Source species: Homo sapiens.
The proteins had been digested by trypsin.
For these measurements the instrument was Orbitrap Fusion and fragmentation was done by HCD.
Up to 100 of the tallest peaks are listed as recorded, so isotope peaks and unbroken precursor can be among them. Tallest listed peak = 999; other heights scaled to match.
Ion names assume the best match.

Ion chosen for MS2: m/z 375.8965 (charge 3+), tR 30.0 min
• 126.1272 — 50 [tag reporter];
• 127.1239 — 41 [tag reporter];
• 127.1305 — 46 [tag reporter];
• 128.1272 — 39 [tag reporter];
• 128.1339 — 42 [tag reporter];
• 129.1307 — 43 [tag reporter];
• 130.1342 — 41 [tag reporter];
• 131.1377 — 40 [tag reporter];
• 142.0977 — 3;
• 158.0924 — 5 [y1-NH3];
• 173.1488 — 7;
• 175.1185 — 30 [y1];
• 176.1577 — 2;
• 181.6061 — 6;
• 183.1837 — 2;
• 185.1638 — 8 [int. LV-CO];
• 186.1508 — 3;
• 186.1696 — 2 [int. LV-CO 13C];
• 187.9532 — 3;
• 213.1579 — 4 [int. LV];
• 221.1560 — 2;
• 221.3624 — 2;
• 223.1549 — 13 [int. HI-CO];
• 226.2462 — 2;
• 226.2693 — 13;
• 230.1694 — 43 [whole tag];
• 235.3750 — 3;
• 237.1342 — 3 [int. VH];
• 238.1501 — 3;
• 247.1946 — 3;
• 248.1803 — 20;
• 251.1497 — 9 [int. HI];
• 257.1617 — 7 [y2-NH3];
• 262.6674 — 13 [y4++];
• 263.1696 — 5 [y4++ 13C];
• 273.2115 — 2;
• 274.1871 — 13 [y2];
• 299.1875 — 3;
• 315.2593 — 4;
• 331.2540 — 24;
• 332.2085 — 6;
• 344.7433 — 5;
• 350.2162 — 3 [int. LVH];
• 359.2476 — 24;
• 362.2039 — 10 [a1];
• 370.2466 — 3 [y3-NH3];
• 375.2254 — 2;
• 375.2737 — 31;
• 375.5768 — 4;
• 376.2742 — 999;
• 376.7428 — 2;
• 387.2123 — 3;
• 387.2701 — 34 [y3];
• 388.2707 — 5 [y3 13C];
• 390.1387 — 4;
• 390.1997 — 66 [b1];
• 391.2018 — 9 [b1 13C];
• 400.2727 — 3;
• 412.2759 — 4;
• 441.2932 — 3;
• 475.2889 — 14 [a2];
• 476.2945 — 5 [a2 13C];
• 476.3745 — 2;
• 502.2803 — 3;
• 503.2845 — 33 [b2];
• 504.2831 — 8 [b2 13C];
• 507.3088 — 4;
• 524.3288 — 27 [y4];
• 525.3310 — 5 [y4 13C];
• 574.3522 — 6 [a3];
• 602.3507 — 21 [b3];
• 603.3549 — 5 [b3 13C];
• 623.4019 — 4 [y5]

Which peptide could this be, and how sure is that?
[+229.1629]-C[+57.0215]LVHIVR - confident

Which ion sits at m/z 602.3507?
m/z 602.3507 is identified as b3, representing the first 3 residues (CLV), charge 1+.

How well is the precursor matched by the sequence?
The calculated m/z equals 375.8970; accordingly, the error equals -1.3 ppm.